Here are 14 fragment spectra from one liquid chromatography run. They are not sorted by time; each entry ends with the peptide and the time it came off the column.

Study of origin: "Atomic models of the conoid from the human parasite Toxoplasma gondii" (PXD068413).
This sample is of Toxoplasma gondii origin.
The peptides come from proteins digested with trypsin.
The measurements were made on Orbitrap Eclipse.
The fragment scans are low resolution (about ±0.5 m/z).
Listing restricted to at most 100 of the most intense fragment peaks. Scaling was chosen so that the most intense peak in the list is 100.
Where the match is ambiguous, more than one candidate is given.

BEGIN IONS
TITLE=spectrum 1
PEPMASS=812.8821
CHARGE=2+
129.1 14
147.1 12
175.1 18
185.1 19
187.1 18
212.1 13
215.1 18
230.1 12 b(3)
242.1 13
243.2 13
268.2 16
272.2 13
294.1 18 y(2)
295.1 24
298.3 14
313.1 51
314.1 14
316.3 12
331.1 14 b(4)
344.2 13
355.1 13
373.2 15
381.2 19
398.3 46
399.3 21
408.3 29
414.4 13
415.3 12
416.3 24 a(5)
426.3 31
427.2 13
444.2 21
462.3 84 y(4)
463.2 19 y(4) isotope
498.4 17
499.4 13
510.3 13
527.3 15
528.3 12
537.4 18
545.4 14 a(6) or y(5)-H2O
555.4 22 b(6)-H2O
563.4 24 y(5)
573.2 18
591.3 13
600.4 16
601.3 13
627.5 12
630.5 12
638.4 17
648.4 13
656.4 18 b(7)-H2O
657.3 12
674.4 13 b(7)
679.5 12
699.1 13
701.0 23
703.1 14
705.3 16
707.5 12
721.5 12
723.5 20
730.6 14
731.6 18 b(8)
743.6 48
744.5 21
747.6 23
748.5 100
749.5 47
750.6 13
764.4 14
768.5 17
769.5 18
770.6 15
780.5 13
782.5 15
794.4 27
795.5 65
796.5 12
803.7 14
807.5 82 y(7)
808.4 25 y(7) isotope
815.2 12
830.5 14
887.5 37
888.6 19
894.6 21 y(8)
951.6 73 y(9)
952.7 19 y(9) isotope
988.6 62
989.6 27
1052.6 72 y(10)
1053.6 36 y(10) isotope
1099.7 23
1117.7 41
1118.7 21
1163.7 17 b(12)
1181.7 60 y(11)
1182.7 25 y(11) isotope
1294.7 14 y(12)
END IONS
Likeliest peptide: AGTTLETGSPM[+15.9949]TPAM[+15.9949]K (confidence 0.99)
tR = 23.6 min

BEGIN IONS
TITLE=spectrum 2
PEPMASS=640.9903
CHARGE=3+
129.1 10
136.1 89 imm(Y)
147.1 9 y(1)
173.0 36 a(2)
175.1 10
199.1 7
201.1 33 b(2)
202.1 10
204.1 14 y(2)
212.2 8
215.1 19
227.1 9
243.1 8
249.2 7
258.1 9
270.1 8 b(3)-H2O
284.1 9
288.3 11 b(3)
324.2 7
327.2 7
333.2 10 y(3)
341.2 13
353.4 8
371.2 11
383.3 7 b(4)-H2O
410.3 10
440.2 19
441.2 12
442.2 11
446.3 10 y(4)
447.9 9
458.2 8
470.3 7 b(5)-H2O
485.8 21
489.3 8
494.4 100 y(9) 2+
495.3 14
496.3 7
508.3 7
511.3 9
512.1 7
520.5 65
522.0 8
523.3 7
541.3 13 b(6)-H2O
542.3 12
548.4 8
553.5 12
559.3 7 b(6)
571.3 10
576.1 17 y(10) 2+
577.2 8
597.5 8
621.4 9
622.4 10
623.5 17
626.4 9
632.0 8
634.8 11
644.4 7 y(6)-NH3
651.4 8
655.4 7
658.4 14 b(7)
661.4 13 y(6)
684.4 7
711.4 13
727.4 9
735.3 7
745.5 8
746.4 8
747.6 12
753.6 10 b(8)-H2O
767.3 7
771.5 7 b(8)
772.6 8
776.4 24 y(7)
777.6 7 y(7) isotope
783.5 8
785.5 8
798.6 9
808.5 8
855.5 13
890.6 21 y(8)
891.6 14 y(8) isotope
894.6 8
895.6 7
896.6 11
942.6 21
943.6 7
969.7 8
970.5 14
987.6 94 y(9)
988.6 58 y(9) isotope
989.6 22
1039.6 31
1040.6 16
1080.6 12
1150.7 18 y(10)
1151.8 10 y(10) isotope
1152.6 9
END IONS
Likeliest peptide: AESISAVLYPNDNTLEGK (confidence 0.99)
tR = 70.2 min

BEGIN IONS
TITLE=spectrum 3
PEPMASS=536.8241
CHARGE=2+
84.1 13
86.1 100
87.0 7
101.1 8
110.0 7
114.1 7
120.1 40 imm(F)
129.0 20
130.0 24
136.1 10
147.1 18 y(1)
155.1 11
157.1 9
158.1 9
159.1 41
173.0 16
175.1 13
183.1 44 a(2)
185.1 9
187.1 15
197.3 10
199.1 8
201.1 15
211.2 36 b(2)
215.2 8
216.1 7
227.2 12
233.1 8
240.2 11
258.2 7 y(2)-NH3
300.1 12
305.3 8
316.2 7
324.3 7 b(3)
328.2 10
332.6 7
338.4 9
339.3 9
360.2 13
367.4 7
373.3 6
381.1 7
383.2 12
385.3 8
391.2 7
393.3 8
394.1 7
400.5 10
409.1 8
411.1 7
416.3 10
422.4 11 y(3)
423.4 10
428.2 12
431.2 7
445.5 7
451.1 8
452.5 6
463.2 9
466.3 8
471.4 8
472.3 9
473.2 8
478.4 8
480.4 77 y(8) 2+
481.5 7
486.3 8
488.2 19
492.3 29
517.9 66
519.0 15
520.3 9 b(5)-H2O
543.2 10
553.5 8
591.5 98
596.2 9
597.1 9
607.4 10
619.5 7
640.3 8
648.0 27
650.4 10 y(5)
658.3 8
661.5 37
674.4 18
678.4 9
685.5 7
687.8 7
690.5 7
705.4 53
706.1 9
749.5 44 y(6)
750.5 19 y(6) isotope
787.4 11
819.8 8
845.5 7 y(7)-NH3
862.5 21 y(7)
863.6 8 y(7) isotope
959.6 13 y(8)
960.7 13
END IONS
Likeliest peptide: IPIVDLFQK (confidence 0.99)
tR = 81.7 min

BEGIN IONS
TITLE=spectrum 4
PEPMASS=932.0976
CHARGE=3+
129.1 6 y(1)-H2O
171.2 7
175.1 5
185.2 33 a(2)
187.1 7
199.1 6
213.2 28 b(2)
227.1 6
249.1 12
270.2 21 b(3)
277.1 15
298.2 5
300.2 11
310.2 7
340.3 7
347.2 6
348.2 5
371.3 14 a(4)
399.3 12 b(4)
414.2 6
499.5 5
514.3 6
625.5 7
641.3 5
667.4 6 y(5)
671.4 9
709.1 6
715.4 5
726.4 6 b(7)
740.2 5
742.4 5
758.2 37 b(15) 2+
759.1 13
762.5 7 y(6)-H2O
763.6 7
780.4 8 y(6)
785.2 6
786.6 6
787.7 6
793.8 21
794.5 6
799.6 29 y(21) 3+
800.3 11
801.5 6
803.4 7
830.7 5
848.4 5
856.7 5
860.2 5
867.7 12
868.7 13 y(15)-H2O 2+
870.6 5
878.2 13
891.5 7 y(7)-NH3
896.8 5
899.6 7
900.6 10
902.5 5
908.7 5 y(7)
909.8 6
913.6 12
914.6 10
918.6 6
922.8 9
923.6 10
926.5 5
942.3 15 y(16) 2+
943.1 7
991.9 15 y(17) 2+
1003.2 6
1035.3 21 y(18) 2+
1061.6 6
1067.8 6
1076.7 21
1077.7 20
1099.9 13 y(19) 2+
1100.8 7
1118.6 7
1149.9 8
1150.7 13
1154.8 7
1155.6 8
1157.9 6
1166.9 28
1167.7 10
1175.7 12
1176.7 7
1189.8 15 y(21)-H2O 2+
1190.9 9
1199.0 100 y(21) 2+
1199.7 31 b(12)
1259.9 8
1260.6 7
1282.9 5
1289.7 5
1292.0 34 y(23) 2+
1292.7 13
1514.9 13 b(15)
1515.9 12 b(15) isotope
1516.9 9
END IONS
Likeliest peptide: VLGEPTESVEASDAEDEKKLEM[+15.9949]DEK (confidence 0.99)
tR = 46.3 min

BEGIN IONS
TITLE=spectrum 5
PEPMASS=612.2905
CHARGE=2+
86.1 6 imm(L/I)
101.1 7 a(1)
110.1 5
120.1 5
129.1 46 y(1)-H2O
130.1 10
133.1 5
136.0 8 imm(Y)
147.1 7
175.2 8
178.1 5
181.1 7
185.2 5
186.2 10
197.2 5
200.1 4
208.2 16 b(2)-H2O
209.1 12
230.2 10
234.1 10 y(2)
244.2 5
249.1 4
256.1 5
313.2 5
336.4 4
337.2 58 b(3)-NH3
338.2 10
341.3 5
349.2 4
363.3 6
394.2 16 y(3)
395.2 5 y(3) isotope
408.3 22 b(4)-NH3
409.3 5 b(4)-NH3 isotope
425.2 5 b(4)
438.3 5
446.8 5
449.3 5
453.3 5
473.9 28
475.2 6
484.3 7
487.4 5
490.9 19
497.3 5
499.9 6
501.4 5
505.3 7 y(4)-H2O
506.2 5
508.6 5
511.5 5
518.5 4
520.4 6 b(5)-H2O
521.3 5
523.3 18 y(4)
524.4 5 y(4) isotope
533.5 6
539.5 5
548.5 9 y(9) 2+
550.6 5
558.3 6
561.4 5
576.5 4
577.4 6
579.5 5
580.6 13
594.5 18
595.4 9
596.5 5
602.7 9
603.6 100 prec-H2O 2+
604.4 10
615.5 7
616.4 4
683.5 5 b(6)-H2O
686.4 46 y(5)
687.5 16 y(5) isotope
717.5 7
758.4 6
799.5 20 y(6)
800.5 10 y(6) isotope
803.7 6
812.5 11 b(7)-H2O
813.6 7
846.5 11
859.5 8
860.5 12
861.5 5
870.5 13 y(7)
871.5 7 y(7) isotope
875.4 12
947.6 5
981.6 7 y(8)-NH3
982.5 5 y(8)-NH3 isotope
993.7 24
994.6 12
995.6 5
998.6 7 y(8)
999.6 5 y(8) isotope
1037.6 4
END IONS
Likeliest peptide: QPQALYEC[+57.0215]SK (confidence 0.99)
tR = 18.7 min

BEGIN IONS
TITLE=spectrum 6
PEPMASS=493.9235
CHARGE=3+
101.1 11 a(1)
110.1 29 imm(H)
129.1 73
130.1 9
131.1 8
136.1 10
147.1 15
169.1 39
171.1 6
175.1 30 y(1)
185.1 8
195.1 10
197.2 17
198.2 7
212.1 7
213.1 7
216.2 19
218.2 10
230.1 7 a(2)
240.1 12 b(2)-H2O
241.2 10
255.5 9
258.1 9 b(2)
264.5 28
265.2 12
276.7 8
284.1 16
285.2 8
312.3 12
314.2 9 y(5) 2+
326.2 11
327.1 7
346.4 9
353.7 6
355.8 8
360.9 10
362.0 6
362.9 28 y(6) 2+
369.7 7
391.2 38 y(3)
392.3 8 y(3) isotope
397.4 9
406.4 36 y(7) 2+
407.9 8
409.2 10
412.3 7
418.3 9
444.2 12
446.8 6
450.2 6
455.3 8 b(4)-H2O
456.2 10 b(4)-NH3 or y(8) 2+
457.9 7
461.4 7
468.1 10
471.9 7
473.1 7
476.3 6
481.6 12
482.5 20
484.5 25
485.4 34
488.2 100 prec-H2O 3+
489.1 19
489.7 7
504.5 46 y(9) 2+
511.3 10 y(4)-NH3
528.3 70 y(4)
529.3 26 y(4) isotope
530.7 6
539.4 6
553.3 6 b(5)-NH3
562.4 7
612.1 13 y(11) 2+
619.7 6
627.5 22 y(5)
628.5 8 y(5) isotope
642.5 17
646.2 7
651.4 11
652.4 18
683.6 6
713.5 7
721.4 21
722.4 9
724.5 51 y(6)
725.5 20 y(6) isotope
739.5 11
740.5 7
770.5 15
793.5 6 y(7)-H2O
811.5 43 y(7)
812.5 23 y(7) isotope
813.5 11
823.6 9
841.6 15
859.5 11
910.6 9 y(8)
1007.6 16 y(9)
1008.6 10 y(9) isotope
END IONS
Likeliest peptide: QESKPVSPVHTDR (confidence 0.99)
tR = 13.0 min

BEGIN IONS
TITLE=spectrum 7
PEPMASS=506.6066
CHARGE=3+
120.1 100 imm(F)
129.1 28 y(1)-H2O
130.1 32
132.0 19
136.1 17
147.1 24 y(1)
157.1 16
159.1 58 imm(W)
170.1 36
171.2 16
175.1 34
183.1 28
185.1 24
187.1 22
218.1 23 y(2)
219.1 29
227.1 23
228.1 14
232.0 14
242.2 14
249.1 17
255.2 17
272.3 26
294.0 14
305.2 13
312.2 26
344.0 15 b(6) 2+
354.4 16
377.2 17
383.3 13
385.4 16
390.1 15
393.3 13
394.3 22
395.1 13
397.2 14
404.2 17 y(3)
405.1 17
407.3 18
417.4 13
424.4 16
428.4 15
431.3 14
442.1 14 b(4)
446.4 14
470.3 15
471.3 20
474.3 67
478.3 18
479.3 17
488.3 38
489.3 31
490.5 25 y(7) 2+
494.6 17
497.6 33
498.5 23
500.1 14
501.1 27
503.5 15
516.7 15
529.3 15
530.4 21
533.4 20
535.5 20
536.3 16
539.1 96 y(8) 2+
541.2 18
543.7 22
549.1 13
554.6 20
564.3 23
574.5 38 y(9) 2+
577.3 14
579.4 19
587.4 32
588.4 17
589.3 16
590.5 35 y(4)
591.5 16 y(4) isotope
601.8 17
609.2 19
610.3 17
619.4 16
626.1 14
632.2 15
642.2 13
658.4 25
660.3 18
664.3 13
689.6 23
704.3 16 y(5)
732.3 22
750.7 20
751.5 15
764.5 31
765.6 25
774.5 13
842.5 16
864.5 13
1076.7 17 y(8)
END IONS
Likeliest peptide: WLAAPFKNWWAK (confidence 0.99)
tR = 81.2 min

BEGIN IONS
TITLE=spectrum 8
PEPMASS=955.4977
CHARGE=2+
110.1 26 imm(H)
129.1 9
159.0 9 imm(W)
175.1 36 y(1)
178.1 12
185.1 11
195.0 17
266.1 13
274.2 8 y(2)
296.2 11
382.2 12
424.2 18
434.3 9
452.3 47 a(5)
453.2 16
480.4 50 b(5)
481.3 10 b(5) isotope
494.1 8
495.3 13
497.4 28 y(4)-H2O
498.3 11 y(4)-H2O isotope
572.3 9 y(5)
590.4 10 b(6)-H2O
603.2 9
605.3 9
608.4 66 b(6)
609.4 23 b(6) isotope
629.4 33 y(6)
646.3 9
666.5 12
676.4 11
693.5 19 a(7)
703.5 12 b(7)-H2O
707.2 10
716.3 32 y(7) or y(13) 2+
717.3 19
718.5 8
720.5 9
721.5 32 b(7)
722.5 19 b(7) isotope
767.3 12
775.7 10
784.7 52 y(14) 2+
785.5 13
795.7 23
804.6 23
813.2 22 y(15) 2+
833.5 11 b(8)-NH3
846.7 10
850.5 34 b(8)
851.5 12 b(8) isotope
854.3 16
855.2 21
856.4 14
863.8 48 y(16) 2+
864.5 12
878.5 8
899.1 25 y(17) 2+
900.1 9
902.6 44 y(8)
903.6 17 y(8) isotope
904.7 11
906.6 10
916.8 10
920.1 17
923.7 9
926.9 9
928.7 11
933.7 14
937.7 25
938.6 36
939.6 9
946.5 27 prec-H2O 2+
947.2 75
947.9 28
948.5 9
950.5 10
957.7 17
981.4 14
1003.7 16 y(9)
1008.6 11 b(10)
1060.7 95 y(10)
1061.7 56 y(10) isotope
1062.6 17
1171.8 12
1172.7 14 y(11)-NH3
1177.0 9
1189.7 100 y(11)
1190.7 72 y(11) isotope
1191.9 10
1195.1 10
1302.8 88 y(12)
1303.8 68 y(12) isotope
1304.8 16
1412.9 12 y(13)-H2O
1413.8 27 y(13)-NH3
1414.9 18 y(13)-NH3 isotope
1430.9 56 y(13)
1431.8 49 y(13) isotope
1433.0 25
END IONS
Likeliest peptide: LATGHQLEGTWSGGQLVR (confidence 0.99)
tR = 51.3 min

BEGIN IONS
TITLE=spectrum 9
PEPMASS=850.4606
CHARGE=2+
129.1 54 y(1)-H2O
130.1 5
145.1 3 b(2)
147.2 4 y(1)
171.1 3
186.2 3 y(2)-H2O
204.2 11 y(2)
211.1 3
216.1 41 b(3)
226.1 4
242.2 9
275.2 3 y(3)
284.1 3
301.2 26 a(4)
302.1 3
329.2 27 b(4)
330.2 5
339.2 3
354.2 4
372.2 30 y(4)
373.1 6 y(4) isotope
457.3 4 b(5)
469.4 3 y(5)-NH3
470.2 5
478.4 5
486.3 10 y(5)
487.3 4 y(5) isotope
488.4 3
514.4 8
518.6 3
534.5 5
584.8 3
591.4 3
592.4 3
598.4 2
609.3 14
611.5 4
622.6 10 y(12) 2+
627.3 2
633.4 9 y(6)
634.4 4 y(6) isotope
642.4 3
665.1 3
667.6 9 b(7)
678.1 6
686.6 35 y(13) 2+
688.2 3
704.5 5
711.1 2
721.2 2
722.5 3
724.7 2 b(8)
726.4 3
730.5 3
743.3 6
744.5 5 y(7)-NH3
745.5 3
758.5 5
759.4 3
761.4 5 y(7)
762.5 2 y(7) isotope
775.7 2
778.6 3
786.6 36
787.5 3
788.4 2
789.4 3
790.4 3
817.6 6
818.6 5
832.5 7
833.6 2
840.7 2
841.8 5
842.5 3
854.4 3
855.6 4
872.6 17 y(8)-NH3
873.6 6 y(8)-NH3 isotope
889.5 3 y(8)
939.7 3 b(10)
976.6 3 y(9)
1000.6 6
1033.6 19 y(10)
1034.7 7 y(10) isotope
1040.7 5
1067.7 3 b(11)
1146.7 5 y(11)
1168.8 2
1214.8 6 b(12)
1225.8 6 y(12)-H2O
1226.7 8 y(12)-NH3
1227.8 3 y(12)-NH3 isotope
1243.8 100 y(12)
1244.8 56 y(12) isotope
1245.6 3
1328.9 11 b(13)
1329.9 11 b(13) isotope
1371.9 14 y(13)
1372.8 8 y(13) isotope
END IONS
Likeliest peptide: SGAIKPIGSQQFNPAGK (confidence 0.99)
tR = 34.6 min

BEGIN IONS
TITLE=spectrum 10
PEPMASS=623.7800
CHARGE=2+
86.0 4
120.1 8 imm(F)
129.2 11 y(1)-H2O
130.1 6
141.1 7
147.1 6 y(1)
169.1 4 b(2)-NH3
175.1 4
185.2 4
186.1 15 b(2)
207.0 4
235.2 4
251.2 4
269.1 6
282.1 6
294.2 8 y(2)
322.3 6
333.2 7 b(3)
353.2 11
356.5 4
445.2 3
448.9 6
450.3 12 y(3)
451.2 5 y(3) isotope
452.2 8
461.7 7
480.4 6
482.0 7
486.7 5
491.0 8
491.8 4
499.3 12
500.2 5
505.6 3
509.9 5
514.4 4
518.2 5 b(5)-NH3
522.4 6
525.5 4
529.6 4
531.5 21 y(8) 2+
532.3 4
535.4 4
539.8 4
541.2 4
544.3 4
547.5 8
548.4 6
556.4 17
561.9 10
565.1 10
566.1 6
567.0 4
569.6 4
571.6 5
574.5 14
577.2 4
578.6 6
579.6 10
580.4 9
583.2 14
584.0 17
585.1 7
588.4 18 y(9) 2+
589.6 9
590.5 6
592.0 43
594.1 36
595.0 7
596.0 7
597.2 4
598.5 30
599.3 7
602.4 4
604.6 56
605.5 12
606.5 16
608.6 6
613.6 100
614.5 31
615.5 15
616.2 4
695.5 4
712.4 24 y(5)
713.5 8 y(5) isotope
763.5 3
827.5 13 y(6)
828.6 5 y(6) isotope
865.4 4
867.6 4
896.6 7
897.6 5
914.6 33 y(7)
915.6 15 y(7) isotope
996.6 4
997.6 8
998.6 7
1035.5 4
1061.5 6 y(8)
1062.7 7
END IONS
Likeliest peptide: ANM[+15.9949]SDFDRFK (confidence 0.99)
tR = 23.1 min

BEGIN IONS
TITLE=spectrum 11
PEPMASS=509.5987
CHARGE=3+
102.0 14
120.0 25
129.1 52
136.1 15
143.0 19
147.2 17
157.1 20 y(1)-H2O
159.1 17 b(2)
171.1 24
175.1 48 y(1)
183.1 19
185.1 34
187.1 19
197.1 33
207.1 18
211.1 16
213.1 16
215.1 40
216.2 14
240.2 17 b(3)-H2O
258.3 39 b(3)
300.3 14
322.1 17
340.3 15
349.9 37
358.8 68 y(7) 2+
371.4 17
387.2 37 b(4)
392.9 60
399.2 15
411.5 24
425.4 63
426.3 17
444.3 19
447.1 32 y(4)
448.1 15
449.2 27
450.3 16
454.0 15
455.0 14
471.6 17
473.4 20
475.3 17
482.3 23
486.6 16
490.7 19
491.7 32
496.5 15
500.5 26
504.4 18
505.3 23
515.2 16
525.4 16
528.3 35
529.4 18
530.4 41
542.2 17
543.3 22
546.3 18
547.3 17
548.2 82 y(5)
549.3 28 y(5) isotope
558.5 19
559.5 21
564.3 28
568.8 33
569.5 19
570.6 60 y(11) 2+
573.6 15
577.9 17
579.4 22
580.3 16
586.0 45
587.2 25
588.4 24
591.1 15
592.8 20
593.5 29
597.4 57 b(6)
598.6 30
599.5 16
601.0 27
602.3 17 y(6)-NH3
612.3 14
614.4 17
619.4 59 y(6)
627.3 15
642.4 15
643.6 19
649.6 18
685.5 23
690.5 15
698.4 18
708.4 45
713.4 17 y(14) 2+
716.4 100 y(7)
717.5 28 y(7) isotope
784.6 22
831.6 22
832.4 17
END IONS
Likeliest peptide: TGVEPLVDPATNSAR (confidence 0.99)
tR = 45.2 min

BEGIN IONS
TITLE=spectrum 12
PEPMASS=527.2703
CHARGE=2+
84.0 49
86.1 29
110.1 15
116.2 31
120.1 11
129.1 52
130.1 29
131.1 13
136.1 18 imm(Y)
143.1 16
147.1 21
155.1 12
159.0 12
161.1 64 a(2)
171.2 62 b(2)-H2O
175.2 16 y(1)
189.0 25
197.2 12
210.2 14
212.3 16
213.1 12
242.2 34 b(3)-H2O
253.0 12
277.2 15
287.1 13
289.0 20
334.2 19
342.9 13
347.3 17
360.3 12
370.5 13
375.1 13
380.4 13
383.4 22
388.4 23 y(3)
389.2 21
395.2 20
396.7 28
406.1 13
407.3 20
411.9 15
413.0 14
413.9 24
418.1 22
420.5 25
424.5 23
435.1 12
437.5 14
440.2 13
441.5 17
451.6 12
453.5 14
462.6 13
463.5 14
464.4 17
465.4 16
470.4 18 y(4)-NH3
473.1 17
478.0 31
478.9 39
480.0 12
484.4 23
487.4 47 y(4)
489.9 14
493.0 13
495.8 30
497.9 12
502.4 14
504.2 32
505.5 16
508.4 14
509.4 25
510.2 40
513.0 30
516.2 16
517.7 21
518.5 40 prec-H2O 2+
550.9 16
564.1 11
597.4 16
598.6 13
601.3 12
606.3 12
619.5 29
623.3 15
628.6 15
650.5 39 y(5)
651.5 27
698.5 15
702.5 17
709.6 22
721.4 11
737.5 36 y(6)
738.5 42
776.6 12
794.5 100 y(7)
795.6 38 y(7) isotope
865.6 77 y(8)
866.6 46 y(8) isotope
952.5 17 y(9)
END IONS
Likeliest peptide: TSAGSYVVNR (confidence 0.99)
tR = 17.2 min

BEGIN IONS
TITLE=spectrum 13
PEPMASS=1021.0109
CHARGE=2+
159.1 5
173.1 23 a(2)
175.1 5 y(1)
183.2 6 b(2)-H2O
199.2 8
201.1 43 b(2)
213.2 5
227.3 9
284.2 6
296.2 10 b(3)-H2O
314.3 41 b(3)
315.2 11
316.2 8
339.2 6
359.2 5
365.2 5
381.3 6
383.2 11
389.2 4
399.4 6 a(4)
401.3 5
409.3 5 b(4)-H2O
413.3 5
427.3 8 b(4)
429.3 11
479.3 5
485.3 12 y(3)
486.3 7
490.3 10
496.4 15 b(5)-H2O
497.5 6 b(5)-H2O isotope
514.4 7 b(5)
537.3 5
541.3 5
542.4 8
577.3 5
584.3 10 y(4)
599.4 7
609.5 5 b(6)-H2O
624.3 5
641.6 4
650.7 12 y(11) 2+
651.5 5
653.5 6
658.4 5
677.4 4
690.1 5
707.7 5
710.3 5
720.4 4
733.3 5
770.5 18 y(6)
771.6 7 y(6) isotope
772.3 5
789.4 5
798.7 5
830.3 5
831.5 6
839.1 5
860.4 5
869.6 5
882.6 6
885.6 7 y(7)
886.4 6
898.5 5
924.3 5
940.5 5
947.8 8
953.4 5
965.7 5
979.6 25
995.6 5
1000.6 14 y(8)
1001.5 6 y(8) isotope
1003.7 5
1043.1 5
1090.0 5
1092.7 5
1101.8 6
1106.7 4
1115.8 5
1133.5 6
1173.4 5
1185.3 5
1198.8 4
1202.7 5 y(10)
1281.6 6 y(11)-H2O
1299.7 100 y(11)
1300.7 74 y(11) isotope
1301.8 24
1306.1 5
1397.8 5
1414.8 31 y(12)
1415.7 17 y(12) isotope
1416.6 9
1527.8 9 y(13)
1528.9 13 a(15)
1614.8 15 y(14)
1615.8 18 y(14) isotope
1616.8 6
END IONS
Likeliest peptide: TVLLSLDPSDDDSVVFYR (confidence 0.99)
tR = 93.3 min

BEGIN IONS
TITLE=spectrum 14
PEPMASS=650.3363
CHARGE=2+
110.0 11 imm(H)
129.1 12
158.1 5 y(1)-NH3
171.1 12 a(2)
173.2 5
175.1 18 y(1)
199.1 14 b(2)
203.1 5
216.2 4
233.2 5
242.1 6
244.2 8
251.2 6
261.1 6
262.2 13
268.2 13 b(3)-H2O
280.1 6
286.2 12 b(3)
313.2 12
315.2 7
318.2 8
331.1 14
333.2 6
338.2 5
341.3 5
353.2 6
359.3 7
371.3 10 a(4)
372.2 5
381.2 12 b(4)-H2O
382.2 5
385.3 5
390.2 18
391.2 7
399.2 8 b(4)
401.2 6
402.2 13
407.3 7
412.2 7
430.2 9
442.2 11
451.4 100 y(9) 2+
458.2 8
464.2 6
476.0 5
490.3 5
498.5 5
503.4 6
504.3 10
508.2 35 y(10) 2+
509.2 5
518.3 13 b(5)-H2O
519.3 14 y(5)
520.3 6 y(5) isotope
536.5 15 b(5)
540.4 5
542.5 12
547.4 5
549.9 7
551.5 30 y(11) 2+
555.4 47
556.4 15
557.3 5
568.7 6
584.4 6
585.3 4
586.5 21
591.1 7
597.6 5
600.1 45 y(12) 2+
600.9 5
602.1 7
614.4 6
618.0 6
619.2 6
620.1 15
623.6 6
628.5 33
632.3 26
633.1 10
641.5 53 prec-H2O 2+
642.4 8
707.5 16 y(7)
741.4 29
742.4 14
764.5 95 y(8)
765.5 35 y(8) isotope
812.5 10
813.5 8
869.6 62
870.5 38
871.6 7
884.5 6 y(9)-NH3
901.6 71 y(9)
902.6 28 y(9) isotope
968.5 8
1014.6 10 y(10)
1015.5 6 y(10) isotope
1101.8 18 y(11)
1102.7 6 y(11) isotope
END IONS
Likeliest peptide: TPSLHGSTGSSIR (confidence 0.99)
tR = 16.2 min